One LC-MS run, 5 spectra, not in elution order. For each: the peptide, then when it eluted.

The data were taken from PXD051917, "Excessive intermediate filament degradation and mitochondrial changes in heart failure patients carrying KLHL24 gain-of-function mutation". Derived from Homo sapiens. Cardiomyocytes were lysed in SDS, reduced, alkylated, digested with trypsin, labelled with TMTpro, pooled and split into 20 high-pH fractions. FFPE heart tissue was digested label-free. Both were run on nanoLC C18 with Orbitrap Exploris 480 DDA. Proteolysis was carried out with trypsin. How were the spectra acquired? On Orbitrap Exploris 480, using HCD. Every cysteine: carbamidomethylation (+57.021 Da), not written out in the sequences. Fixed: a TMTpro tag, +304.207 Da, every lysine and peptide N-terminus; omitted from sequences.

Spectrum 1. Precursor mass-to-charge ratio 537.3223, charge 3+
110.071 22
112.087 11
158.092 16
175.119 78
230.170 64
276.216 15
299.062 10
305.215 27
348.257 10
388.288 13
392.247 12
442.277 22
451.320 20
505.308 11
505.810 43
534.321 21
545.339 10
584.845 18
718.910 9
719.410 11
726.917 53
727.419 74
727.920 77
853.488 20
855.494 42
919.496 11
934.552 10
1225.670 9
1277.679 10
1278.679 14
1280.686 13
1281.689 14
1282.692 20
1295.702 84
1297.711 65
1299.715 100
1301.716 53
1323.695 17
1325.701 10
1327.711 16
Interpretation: SEGGKTPVAR
Certainty: 99%
Explained peaks: 112.087 [imm. R-NH3], 158.092 [y1-NH3], 175.119 [y1], 305.215 [tag ion], 392.247 [b1], 442.277 [y4], 534.321 [b5^2], 545.339 [y8^2], 584.845 [b6^2]
Recorded at 51.5 min

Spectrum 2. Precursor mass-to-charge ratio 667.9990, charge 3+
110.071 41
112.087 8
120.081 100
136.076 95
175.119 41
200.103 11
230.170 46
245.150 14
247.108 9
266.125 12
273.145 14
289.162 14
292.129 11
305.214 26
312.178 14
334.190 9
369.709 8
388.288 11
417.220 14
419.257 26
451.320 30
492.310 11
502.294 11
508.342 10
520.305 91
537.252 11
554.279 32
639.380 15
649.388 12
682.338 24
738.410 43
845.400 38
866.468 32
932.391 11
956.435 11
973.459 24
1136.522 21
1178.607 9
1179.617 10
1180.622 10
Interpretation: NTFAQYQYQHQNR
Certainty: 99%
Explained peaks: 110.071 [imm. H], 112.087 [imm. R-NH3], 120.081 [imm. F], 136.076 [imm. Y], 175.119 [y1], 200.103 [internal AQ], 266.125 [internal QH], 289.162 [y2], 292.129 [internal QY], 305.214 [tag ion], 417.220 [y3], 419.257 [b1], 492.310 [a2], 502.294 [b2-H2O], 520.305 [b2], 537.252 [y4-NH3], 554.279 [y4], 639.380 [a3], 682.338 [y5], 738.410 [b4], 845.400 [y6], 866.468 [b5], 956.435 [y7-NH3], 973.459 [y7], 1136.522 [y8]
Recorded at 62.1 min

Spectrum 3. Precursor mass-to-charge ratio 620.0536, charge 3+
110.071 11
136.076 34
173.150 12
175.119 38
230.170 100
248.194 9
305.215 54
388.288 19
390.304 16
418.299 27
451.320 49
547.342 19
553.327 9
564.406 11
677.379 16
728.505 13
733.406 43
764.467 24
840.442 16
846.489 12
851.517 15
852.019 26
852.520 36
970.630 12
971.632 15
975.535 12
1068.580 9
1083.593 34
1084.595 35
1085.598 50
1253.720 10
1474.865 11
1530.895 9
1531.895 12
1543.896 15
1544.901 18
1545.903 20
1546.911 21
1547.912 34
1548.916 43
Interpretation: LEADLEKK
Certainty: 99%
Explained peaks: 305.215 [tag ion], 390.304 [a1], 418.299 [b1], 451.320 [y1], 547.342 [b2], 733.406 [b4], 846.489 [b5], 975.535 [b6]
Recorded at 85.4 min

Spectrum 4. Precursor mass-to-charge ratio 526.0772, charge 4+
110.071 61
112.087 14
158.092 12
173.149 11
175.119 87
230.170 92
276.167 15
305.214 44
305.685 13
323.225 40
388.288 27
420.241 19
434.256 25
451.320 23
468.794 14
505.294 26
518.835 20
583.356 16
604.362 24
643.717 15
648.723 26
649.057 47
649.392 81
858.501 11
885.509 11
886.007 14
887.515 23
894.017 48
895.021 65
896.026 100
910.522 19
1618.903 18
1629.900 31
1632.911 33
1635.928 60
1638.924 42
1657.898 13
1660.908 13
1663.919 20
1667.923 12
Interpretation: EAVKEESIKR
Certainty: 99%
Explained peaks: 112.087 [imm. R-NH3], 158.092 [y1-NH3], 175.119 [y1], 305.214 [tag ion], 434.256 [b1], 468.794 [y5^2], 505.294 [b2], 518.835 [b4^2], 583.356 [b5^2], 604.362 [b3]
Recorded at 64.6 min

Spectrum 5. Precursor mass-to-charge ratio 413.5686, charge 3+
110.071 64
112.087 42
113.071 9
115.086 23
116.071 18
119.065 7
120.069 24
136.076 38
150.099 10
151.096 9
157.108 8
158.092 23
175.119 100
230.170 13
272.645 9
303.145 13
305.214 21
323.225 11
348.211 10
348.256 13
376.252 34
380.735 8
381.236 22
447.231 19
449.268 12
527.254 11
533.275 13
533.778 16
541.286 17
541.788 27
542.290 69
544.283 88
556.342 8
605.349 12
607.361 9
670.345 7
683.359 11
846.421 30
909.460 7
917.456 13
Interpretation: AYRPSGQR
Certainty: 99%
Explained peaks: 112.087 [imm. R-NH3], 136.076 [imm. Y], 157.108 [y1-H2O], 158.092 [y1-NH3], 175.119 [y1], 272.645 [y5^2], 305.214 [tag ion], 348.211 [b3^2], 348.256 [a1], 376.252 [b1], 447.231 [y4], 527.254 [y5-NH3], 544.283 [y5], 683.359 [y6-NH3], 846.421 [y7-NH3]
Recorded at 37.5 min